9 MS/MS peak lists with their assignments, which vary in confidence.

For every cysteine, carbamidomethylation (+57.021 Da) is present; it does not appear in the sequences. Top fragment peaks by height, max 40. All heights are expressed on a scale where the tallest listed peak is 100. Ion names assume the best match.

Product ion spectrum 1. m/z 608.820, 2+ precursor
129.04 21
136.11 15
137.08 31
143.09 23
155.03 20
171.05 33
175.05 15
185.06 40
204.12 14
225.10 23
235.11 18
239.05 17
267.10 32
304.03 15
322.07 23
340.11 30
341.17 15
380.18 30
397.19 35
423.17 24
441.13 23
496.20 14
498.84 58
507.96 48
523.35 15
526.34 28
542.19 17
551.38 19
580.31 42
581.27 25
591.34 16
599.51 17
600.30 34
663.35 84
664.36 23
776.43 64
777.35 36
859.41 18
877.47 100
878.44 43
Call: unknown

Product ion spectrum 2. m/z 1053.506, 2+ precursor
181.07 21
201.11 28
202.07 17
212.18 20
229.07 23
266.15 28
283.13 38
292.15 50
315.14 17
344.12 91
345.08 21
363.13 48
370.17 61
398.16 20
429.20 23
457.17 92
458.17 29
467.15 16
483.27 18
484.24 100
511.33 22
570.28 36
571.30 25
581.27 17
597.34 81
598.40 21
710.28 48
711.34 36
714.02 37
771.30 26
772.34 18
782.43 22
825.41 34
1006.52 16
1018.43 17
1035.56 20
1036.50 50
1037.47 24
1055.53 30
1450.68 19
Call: none found

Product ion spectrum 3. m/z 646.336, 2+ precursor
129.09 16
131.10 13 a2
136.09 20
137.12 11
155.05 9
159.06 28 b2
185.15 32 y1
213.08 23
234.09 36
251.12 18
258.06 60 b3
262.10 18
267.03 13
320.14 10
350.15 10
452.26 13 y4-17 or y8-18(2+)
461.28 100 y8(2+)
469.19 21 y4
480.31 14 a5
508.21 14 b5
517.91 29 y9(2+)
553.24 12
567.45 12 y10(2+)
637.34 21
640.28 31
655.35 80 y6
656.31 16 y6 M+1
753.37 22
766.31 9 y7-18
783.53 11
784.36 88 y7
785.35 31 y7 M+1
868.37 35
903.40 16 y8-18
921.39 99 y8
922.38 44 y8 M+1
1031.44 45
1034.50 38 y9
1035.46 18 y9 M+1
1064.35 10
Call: SAVLHEGEGNIR[Label:13C(6)15N(4)], 99%

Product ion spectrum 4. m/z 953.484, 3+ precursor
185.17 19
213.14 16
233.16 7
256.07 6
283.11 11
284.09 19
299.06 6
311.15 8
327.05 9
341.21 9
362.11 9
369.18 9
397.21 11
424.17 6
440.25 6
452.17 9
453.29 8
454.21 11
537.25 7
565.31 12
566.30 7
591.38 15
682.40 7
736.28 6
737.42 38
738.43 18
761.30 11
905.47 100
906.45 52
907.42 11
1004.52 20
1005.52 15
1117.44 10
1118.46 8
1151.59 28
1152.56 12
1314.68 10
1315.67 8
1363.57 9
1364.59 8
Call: none found

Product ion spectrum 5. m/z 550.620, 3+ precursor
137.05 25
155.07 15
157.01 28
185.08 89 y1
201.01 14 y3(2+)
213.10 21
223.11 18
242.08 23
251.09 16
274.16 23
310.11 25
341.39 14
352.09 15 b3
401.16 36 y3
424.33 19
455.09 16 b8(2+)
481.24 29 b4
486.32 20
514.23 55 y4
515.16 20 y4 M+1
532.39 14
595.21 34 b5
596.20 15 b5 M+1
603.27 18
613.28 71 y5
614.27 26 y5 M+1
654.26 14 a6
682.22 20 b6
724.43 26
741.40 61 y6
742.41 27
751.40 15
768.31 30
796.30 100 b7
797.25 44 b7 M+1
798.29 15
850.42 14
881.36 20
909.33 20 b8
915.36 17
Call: R[Label:13C(6)15N(4)]ANENSNIQVLSER[Label:13C(6)15N(4)], 99%

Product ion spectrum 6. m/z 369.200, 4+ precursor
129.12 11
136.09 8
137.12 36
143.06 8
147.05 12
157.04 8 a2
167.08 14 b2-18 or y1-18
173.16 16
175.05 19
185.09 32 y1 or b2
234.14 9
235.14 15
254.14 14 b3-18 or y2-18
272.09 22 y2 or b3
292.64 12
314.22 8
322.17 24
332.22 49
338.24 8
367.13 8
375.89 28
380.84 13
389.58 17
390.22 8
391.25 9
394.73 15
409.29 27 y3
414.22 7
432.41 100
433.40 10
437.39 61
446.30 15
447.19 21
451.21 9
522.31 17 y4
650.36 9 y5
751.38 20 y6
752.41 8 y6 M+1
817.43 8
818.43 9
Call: PSSLSDK[Label:13C(6)15N(2)]TQLHSR[Label:13C(6)15N(4)], 98%

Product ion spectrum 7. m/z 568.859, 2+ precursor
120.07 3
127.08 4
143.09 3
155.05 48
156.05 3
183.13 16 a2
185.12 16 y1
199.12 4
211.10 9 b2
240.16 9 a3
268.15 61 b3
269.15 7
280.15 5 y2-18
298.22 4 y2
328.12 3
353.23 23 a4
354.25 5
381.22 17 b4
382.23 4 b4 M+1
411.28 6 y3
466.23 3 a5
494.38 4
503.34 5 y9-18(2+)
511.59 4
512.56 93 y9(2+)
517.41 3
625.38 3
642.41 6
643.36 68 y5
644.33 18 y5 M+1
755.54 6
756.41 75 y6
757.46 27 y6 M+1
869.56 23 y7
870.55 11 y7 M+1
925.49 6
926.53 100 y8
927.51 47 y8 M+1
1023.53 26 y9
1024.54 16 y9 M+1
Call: LPGLLMTIIR[Label:13C(6)15N(4)], 99%

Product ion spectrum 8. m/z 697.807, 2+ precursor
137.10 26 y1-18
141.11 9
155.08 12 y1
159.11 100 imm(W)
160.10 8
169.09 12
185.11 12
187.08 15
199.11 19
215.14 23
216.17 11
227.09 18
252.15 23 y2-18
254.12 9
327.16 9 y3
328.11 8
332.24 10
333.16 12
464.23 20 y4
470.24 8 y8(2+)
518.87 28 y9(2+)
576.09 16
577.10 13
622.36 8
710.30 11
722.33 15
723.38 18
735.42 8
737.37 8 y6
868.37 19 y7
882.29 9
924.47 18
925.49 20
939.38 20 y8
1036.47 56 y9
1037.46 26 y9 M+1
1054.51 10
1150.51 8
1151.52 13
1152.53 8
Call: DGWPAMCIHGDK[Label:13C(6)15N(2)], 99%

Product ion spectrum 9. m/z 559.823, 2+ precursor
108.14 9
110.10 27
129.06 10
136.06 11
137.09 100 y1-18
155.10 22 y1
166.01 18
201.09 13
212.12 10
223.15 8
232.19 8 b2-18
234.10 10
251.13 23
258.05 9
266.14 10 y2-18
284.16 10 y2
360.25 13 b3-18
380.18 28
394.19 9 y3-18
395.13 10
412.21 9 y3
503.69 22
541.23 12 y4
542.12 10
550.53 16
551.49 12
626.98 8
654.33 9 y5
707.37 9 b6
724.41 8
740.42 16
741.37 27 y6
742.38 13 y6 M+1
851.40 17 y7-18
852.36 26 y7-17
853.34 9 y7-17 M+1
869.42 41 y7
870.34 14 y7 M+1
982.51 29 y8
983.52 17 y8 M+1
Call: K[Label:13C(6)15N(2)]LQSLEQEK[Label:13C(6)15N(2)], 99%

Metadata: The sample was obtained from Homo sapiens. The peptides were measured on Orbitrap Fusion. Fragment tolerance: 0.5 m/z.